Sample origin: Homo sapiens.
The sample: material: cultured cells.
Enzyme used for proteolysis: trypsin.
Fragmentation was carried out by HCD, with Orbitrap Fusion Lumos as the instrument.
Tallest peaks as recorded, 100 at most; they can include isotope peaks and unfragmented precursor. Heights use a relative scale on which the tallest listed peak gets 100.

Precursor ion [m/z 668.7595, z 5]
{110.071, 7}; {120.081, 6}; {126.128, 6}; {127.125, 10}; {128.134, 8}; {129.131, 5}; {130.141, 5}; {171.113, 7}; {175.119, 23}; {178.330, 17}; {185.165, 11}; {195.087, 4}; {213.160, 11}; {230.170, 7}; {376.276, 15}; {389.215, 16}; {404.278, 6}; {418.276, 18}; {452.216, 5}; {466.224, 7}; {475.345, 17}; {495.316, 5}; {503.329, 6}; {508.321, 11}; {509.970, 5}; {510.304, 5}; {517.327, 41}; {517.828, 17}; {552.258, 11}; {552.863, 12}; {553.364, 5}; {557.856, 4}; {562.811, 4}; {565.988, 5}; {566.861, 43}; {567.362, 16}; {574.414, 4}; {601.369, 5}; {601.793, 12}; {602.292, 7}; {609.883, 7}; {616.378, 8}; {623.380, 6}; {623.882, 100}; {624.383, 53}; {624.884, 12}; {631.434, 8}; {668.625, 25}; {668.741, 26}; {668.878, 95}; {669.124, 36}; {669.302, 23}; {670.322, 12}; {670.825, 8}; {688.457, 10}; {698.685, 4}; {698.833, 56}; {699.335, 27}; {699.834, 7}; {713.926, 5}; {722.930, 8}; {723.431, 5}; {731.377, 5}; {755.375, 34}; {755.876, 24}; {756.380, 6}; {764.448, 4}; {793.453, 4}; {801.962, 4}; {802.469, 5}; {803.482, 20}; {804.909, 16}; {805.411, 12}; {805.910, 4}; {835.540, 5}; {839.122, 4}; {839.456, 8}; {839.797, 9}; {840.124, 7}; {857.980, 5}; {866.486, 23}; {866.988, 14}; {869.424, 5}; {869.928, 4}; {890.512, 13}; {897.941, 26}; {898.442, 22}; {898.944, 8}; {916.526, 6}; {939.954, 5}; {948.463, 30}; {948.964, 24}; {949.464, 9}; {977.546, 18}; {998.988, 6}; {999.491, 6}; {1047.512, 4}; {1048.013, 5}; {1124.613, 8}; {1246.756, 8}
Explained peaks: 110.071: Imm-H, 120.081: Imm-F, 126.128: reporter, 127.125: reporter, 128.134: reporter, 129.131: reporter, 130.141: reporter, 171.113: int IG, 175.119: y1, 185.165: int VI-28, 195.087: int GH, 213.160: int VI, 230.170: tag ion, 389.215: y3, 418.276: b3(2+), 452.216: y8(2+), 466.224: y13(3+), 508.321: b5-18(2+), 517.327: b5(2+), 517.828: b5(2+) iso1, 552.258: y10(2+), 557.856: b6-18(2+), 566.861: b6(2+), 567.362: b6(2+) iso1, 601.793: y11(2+), 602.292: y11(2+) iso1, 623.882: b7(2+), 624.383: b7(2+) iso1, 624.884: b7(2+) iso2, 698.685: y20(3+), 698.833: y13(2+), 699.335: y13(2+) iso1, 699.834: y13(2+) iso2, 713.926: b9-18(2+), 722.930: b9(2+), 723.431: b9(2+) iso1, 731.377: y6, 755.375: y14(2+), 755.876: y14(2+) iso1, 756.380: y14(2+) iso2, 764.448: b10-18(2+), 793.453: b11-17(2+), 801.962: b11(2+), 802.469: b11(2+) iso1, 804.909: y15(2+), 805.411: y15(2+) iso1, 805.910: y15(2+) iso2, 835.540: b3, 857.980: b12-17(2+), 866.486: b12(2+), 866.988: b12(2+) iso1, 869.424: y16(2+), 869.928: y16(2+) iso1, 897.941: y17(2+), 898.442: y17(2+) iso1, 898.944: y17(2+) iso2, 948.463: y18(2+), 948.964: y18(2+) iso1, 949.464: y18(2+) iso2, 998.988: y19(2+), 999.491: y19(2+) iso1, 1047.512: y20(2+), 1048.013: y20(2+) iso1, 1246.756: b7
Peptide call: [+229.1629]-K[+229.1629]TFPTVNPTTGEVIGHVAEGDRADVDR - very strong
Modifications: a TMT 6/10/11-plex tag on the N-terminus and a TMT 6/10/11-plex tag on K1 | Monoisotopic mass: 3338.7625 Da | Precursor mass error: -0.4 ppm | Bonds covered: 17 of 26 | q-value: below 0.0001 | Protein match: Aldehyde dehydrogenase X, mitochondrial (ALDH1B1, P30837) | Location: 52-78 | Protein's organism: Homo sapiens | Observed mass: 3338.761 Da | Stretches of unproven order: K1-F3, P4-T5, G15-H16, A18-E19, G20-D21, R22-D24, V25-D26